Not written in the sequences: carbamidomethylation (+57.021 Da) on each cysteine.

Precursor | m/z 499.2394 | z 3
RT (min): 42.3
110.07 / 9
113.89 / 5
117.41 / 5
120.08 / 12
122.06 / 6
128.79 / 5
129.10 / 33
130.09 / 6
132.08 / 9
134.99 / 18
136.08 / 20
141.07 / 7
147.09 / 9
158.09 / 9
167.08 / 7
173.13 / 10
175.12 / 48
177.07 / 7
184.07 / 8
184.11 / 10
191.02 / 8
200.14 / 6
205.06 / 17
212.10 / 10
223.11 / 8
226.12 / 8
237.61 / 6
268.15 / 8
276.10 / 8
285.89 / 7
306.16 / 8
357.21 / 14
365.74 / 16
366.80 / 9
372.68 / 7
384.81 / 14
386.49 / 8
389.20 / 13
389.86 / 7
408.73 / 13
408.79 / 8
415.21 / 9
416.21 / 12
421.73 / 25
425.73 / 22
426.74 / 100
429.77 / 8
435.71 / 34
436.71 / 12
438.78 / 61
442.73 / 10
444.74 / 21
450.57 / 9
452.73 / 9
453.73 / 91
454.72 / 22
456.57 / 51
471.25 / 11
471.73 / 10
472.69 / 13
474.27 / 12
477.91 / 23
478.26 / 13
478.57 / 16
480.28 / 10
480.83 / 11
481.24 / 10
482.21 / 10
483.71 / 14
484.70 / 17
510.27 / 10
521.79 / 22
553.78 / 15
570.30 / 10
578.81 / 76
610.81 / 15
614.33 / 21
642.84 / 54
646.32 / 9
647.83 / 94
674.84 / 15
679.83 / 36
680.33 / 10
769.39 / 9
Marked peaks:
175.12 y1
474.27 y4
389.20 y6++
453.73 y7++
510.27 y8++
553.78 y9++
610.81 y10++
646.32 y11++
674.84 y12++
205.06 b2
276.10 b3
158.09 y1-NH3
357.21 y6-CH4SO++
421.73 y7-CH4SO++
521.79 y9-CH4SO++
578.81 y10-CH4SO++
642.84 y12-CH4SO++
141.07 b2-CH4SO
212.10 b3-CH4SO
177.07 a2
477.91 prec-CH4SO+++
Putative peptide: M[Oxidation]GANSLERM[Oxidation]GLER (firm, 99%)
Modified residues: oxidation on M1 and oxidation on M9 | Molecular formula: C58H102N20O22S2 | Mass error: +3.0 ppm | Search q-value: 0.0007 | Source protein: Heterogeneous nuclear ribonucleoprotein M (HNRNPM, P52272) | Residues: 571-583 | Residues whose order the peaks leave open: R8-M9, G10-E12

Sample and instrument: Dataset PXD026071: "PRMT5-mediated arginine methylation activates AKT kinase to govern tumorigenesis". Sample from Homo sapiens. Sample conditions: strain: HEK293T; material: cells; genotype: HA-AKT1 overexpression; time: 48 h post transfection; extract: HA immunoprecipitation, AKT1 gel band. enzyme=trypsin. Instrument used: Orbitrap Fusion Lumos. Fragmentation used: HCD.